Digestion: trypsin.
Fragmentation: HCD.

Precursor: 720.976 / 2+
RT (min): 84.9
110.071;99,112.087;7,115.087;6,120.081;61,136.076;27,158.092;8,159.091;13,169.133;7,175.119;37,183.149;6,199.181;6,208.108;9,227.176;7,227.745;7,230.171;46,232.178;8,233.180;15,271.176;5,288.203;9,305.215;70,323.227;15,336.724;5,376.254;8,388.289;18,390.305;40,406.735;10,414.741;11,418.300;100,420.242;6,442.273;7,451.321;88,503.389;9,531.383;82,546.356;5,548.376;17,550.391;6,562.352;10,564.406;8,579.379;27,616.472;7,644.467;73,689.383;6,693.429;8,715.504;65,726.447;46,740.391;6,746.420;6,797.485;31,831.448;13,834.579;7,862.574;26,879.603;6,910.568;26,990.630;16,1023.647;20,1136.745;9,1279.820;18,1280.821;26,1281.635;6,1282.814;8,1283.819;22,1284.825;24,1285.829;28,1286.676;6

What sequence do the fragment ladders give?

Precursor at m/z 720.976 and 2+, hence neutral mass 1439.937 Da.

Here is the y series, read from the C-terminus and starting from water plus a proton (19.018):
y1 451.321: +432.303 = K(+304.21)
y2 579.379: +128.058 = Q
y3 726.447: +147.068 = F
y4 797.485: +71.038 = A
y5 910.568: +113.083 = L/I
y6 1023.647: +113.079 = L/I
Remainder from the last y ion to MH+: 417.30 = L/I with the terminal +304.21

Reading the b ions from the N-terminus, with a proton (1.007) as the start:
b1 418.300: +417.293 = L/I with the terminal +304.21
b2 531.383: +113.083 = L/I
b3 644.467: +113.084 = L/I
b4 715.504: +71.037 = A
b5 862.574: +147.070 = F
b6 990.630: +128.056 = Q
End of the b ladder to MH+ - H2O: 432.30 = K(+304.21)

Result: (tmtpro)-LLLAFQK(tmtpro), 1439.936 Da (calculated). Telling L from I takes more than these masses.

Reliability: almost certain, 99%
Annotation: 451.321 -> y1; 579.379 -> y2; 726.447 -> y3; 797.485 -> y4; 910.568 -> y5; 1023.647 -> y6; 418.300 -> b1; 531.383 -> b2; 644.467 -> b3; 715.504 -> b4; 862.574 -> b5; 990.630 -> b6; 562.352 -> y2-NH3; 390.305 -> a1; 503.389 -> a2; 616.472 -> a3; 834.579 -> a5; 199.181 -> LL-CO internal; 227.176 -> LL internal; 120.081 -> F immonium; 305.215 -> whole tag